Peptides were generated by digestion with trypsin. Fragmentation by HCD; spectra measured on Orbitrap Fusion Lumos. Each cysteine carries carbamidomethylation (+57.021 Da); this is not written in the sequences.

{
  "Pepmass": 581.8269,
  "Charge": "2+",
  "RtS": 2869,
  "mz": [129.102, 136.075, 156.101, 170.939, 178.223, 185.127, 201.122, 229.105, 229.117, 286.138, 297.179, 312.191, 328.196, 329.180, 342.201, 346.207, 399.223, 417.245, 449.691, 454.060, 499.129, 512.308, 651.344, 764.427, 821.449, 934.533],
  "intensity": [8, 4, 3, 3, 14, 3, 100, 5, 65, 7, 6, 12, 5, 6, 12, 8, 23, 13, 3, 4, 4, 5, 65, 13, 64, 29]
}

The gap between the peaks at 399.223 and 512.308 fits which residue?
The observed gap, 113.085, agrees with the residue mass of leucine or isoleucine (L/I), 113.084.

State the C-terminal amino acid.
Residue: lysine (K).

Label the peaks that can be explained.
a2 201.122, b2 229.117, y6 651.344, y8 821.449, y9 934.533, b4 399.223, y7 764.427, y4 417.245, b3 342.201, y1-H2O 129.102, y3 346.207, y3-NH3 329.180, b5 512.308, y3-H2O 328.196, Imm-Y 136.075, internal IA 185.127

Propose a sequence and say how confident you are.
  DILGIAYAQAK	secure, 99%